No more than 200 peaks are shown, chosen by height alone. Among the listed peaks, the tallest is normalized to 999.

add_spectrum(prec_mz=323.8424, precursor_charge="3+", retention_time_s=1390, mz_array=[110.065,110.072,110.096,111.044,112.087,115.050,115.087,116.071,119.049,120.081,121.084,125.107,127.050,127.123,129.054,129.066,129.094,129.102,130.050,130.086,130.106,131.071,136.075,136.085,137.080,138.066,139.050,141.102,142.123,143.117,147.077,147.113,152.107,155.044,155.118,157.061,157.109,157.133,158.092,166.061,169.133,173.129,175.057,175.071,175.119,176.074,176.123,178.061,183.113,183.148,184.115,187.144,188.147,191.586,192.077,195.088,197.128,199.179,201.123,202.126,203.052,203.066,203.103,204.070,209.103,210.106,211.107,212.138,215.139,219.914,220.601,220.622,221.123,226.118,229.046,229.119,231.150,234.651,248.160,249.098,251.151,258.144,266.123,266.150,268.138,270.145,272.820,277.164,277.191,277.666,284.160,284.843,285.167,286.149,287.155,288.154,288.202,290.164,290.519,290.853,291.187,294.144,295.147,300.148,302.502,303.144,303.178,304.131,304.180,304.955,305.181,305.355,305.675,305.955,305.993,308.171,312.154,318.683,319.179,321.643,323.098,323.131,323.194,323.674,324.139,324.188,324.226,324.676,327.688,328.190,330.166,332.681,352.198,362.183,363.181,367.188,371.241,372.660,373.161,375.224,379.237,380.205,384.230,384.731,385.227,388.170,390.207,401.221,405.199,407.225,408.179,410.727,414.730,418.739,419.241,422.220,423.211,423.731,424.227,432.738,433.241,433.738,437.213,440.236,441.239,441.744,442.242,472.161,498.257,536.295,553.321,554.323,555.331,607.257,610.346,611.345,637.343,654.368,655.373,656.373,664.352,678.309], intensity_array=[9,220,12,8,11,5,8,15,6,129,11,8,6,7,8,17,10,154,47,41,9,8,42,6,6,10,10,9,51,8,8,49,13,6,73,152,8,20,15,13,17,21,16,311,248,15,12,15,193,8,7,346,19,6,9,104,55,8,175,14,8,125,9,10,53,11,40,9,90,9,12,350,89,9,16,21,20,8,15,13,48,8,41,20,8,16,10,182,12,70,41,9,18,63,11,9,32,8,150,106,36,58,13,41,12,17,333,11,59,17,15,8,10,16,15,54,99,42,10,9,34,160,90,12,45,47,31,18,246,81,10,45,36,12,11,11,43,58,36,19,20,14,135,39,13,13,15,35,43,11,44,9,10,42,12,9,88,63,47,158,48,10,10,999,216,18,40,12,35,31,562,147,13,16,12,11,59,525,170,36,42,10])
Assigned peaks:
y3: 440.236
y4: 553.321
y5: 654.368
y3 2+: 220.622
int LT-CO: 187.144
y2: 303.178
a2: 175.071
y1: 175.119
y5 2+: 327.688
immonium H: 110.072
y3 13C: 441.239
y4 2+: 277.164
int DL-CO: 201.123
y5 13C: 655.373
y7-H2O 2+: 432.738
y4 13C: 554.323
y6 2+: 384.230
b2: 203.066
int DLT-H2O: 312.154
int LT: 215.139
y3 2+ 13C: 221.123
y3-NH3: 423.211
y5 2+ 13C: 328.190
y4 2+ 13C: 277.666
y2-NH3: 286.149
y5-NH3: 637.343
y2 13C: 304.180
int LT-H2O: 197.128
y7-H2O 2+ 13C: 433.241
int IH: 251.151
y5-H2O 2+: 318.683
int HQ: 266.123
y3 13C2: 442.242
y6 2+ 13C: 384.731
y5 13C2: 656.373
int TIH: 352.198
y4-NH3: 536.295
int DL: 229.119
int LT-CO 13C: 188.147
y6-H2O 2+: 375.224
y2-H2O: 285.167
y1-NH3: 158.092
y2 13C2: 305.181
a2 13C: 176.074
int DL-CO 13C: 202.126
y4 13C2: 555.331
y1 13C: 176.123
immonium R-NH3: 112.087
y2-NH3 13C: 287.155
int DLT: 330.166
b2 13C: 204.070
a3: 288.154
y1-H2O: 157.109
Candidate: SDLTIHQR (99%)
Mods: none
Chemical formula: C40H68N14O14
Calculated mass: 968.5039 Da
Precursor error: +1.5 ppm
Share of listed intensity explained: 65%
Bonds covered: 6 of 7
Species: Homo sapiens
Observed mass: 968.505 Da
Stretches of unproven order: S1-D2

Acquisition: Organism of origin: Homo sapiens. Digest: trypsin. MS/MS fragmentation: HCD.